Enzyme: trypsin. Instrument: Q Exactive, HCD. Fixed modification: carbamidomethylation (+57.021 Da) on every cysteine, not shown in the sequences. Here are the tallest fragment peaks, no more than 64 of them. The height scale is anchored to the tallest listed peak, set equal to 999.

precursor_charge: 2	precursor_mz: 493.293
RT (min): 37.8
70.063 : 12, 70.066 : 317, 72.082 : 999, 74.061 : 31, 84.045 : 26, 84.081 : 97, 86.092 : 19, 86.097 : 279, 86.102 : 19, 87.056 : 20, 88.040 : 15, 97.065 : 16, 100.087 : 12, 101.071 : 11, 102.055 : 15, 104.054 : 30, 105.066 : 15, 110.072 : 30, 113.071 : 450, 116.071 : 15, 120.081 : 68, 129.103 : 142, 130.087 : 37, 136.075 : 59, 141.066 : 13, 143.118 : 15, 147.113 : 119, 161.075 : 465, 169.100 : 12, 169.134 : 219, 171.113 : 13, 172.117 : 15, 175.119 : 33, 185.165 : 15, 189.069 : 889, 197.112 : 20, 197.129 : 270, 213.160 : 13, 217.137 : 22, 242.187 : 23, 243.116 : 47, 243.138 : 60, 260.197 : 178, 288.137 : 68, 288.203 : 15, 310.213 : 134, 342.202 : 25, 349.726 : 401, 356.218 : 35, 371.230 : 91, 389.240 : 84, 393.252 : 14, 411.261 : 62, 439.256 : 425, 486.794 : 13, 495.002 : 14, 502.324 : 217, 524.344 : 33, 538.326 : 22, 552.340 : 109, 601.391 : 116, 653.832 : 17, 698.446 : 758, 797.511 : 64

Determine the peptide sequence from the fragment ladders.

The precursor has m/z 493.293 and charge 2+, which gives a neutral mass of 984.571 Da.

y ladder, starting at 19.018 for water plus a proton, read from the C-terminus:
y1 147.113: +128.095 = K
y2 260.197: +113.084 = L/I
y3 389.240: +129.043 = E
y4 502.324: +113.084 = L/I
y5 601.391: +99.067 = V
y6 698.446: +97.055 = P
y7 797.511: +99.065 = V
Between the last y ion and the whole peptide (MH+): 188.07 = tentatively G + M, or S + T, order unknown

b ladder as read from the N-terminus, with a proton (1.007) as the base:
b2 189.069: +188.062 = tentatively G + M, or S + T, order unknown
b3 288.137: +99.068 = V

So far the sequence reads [188.062 Da]VPVLELK, with masses in place of the unread parts. I and L are not distinguished.

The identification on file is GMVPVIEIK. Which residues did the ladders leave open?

GM weighs 188.062, for the gap of 188.062.
The peptide's calculated mass is 984.568 Da.

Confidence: confident, 99%
Assignments:
70.066: Imm-P
72.082: Imm-V
84.045: Imm-E-H2O
84.081: Imm-K-NH3
86.097: Imm-L/I
102.055: Imm-E
104.054: Imm-M
129.103: y1-H2O
130.087: y1-NH3
147.113: y1
161.075: a2
169.134: internal-VP-CO
185.165: internal-VI-CO
189.069: b2
197.129: internal-VP
213.160: internal-VI
242.187: y2-H2O
260.197: y2
288.137: b3
310.213: internal-PVI
342.202: internal-VIE
349.726: y6^2
356.218: internal-IEI
371.230: y3-H2O
389.240: y3
439.256: internal-PVIE
502.324: y4
552.340: internal-PVIEI
601.391: y5
698.446: y6
797.511: y7